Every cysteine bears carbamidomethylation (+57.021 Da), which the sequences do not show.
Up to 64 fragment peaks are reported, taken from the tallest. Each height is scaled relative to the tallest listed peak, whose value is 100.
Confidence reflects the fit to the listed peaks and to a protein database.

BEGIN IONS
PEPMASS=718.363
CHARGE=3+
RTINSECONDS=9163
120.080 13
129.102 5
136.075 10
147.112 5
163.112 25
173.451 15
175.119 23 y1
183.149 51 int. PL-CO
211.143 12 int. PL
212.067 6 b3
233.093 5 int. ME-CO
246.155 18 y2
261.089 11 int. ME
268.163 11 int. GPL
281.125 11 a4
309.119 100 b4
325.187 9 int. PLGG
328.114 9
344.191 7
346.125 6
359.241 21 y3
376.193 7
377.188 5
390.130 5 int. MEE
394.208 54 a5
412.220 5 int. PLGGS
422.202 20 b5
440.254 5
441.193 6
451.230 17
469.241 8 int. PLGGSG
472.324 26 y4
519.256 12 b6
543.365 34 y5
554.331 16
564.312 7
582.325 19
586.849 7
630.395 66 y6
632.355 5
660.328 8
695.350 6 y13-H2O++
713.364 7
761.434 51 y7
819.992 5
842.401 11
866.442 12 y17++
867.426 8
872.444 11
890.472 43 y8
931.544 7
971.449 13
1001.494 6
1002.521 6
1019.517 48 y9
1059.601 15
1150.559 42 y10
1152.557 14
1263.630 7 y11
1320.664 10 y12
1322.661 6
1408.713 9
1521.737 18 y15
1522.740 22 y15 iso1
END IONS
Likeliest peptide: GN(-nh3)GPLPLGGSGLMEEMSALLAR [70%]
Precursor neutral mass: 2152.067 Da

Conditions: Origin (species): Homo sapiens. The study asks how the antiviral protein viperin affects cholesterol biosynthesis and which proteins it binds. FLAG-tagged viperin or empty vector was expressed in HEK293T cells, and anti-FLAG immunoprecipitates were analysed by label-free proteomics in triplicate to define the viperin interactome. Sample conditions: strain: HEK293T; material: cells; genotype: 3x-FLAG-viperin overexpression; treatment: anti-FLAG pull-down; extract: anti-FLAG immunoprecipitation. Proteins were digested with trypsin. Fragmentation: HCD; instrument: Orbitrap Fusion.